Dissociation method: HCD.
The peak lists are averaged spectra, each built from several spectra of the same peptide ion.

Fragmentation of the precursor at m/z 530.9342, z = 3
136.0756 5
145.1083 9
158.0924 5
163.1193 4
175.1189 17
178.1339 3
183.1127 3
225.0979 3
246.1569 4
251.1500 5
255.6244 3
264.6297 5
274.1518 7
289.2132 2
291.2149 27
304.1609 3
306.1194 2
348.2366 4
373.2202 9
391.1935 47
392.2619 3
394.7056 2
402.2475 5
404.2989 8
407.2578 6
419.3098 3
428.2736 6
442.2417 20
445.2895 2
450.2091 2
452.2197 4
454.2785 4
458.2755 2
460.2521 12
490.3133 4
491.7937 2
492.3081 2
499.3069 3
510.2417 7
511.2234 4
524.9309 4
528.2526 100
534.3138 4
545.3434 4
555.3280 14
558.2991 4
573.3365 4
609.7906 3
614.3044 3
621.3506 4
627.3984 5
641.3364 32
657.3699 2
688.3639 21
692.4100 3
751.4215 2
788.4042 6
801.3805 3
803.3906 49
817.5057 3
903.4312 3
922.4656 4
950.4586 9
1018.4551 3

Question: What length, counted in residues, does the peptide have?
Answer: Its length is 12 residues.

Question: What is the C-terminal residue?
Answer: Arginine (R).

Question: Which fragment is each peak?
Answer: {"intact tag": 145.1083, "y1-NH3": 158.0924, "y1": 175.1189, "internal HS": 225.0979, "a1": 246.1569, "internal LH": 251.1500, "y4-H2O++": 255.6244, "y4++": 264.6297, "b1": 274.1518, "y2": 304.1609, "b2": 373.2202, "y3": 391.1935, "y6++": 394.7056, "b3-H2O": 442.2417, "y7++": 452.2197, "b3": 460.2521, "y4-H2O": 510.2417, "y4-NH3": 511.2234, "precursor-H2O+++": 524.9309, "y4": 528.2526, "a4": 545.3434, "b4-H2O": 555.3280, "b4": 573.3365, "y10++": 609.7906, "y5": 641.3364, "b5": 688.3639, "y6": 788.4042, "b6": 803.3906, "y7": 903.4312, "a7": 922.4656, "b7": 950.4586, "y8": 1018.4551}

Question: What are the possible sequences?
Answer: [iTRAQ4plex]-EVSIDDFLHSER 99%

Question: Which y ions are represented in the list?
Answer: y1, y2, y3, y4, y5, y6, y7, y8 and y10.

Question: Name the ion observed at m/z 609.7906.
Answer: It is y10++ at m/z 609.7906: the last 10 residues (SIDDFLHSER), charge 2+.

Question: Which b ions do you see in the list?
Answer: b1, b2, b3, b4, b5, b6 and b7.